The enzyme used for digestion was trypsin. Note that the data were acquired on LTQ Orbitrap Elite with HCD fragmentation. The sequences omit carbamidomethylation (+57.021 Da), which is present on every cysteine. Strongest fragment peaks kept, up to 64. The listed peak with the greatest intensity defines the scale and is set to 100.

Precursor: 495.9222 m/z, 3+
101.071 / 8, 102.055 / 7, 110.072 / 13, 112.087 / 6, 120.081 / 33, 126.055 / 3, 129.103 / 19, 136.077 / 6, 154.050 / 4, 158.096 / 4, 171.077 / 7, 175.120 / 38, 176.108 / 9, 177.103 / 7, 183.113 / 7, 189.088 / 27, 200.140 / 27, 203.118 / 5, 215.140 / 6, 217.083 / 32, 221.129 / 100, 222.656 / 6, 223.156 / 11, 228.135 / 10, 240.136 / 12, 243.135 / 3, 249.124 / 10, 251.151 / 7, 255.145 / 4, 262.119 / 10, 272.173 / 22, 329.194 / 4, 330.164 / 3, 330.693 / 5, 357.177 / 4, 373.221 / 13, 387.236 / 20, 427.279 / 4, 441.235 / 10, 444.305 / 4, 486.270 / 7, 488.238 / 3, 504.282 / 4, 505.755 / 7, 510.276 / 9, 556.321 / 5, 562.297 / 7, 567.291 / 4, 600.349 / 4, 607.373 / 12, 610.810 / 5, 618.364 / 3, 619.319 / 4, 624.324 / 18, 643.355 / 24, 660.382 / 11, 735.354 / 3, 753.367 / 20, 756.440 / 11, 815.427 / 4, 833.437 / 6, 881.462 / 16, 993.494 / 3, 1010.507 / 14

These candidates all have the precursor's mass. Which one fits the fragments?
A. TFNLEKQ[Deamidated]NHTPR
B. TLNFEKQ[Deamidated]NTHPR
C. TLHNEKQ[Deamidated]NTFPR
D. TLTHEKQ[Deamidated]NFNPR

TFNLEKQ[Deamidated]NHTPR, listed as A. Totals of matched b and y ions: 13 for A, 10 for B, 3 for C and 3 for D.

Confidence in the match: 95%
Peak annotations:
a2 221.129
y1 175.120
F immonium 120.081
internal NL-CO 200.140
y2 272.173
y6 753.367
y5 624.324
y7 881.462
y8 1010.507
H immonium 110.072
y3 373.221
b2 249.124
internal NL 228.135
internal FN 262.119
y7^2 441.235
y4 510.276
y9^2 562.297
y8^2 505.755
E immonium 102.055
internal LE-CO 215.140
R-NH3 immonium 112.087
y10-NH3^2 610.810
y10^2 619.319
y2-NH3 255.145
internal NLE 357.177
internal LE 243.135
y6-H2O 735.354